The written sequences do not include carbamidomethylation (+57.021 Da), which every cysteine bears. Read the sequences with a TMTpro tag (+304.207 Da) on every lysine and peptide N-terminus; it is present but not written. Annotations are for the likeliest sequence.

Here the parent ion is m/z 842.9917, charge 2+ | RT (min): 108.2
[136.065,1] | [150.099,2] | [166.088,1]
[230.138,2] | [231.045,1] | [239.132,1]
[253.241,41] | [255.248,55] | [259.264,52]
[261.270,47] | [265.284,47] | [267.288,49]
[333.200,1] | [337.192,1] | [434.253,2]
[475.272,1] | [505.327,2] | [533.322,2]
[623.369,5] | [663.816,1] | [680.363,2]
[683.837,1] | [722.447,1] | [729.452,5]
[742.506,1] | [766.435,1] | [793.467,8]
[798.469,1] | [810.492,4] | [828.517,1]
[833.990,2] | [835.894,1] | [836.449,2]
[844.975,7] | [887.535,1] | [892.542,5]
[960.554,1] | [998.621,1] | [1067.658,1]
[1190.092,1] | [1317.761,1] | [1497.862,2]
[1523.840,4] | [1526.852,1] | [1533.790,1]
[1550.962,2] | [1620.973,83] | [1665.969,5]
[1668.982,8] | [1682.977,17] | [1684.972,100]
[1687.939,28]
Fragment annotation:
623.369: y3
793.467: y5
892.542: y6
434.253: b1
533.322: b2
680.363: b3
828.517: b5-CH4SO
998.621: b7-CH4SO
505.327: a2
833.990: p-H2O++
1684.972: p
Best match: EVM(ox)IVGIGDK (prob. 90%)
Chemical formula: C62[13C]14H131N13[15N]4O22S | Monoisotopic mass: 1683.9726 Da | Mass error: -2.2 ppm | Intensity explained: 21% | Backbone bonds with an ion: 6 of 9 | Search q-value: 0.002 | From protein: ATP synthase subunit gamma (LOC100760824, G3GR61) | Organism: Cricetulus griseus | Measured neutral mass: 1683.969 Da | Stretches of unproven order: G6-I7, G8-K10

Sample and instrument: The sample was prepared from Cricetulus griseus. The sample: run type: fraction series; strain: CHO-K1 GS; material: cells; extract: tryptic peptides, high pH reversed-phase fraction; fraction: fraction 3. The digesting enzyme was trypsin. Acquisition instrument: timsTOF Pro.